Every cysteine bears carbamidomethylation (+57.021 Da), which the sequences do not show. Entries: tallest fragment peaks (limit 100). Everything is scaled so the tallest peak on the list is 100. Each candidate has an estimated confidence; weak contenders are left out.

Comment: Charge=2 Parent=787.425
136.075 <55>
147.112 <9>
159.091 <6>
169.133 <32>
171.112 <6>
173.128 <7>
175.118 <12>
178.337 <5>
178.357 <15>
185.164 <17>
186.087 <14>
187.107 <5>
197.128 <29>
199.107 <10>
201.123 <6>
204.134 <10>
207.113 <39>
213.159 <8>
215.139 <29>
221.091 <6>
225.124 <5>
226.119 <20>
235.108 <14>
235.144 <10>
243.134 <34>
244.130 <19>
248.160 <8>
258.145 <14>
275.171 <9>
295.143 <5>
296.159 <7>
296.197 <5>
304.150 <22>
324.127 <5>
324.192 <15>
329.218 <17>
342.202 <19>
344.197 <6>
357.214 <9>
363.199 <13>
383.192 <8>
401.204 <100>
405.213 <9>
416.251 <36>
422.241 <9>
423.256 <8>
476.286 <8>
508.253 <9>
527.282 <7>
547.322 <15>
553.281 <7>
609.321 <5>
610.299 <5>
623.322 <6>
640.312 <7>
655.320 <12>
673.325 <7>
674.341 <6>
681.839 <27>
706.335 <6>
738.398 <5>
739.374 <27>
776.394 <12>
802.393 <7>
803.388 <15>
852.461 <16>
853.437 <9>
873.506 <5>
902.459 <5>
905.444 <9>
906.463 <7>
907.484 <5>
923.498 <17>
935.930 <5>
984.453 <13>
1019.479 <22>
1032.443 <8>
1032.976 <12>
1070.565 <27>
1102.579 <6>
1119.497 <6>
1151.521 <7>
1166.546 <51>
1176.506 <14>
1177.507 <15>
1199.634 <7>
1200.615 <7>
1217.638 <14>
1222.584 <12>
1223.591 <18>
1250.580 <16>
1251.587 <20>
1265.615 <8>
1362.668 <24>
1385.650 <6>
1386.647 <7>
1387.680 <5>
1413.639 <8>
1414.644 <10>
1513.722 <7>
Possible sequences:
#1 VSGLFFAIGHEPATK (prob. 0.99)
Mods: none; Elemental formula: C74H112N18O20; Calculated monoisotopic mass: 1572.8300 Da; Share of listed intensity explained: 19%; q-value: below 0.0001; Observed mass: 1572.835 Da; Order not shown by the fragments: V1-S2, G9-E11, P12-A13
Identified fragments: y1 = 147.112 | y2 = 248.160 | y4 = 416.251 | y7 = 739.374 | y8 = 852.461 | y9 = 923.498 | y10 = 1070.565 | y11 = 1217.638 | y11²⁺ = 609.321 | b2 = 187.107 | b3 = 244.130 | b4 = 357.214 | y5-H2O = 527.282 | y9-NH3 = 906.463 | y11-H2O = 1199.634 | y11-NH3 = 1200.615 | b3-H2O = 226.119 | a4 = 329.218

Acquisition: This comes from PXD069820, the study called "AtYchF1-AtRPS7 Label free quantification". Sample origin: Arabidopsis thaliana. Conditions of this sample: material: whole seedlings; time: 11 days old. Proteins were digested with trypsin. Precursors were fragmented using HCD; instrument: Orbitrap Fusion Lumos.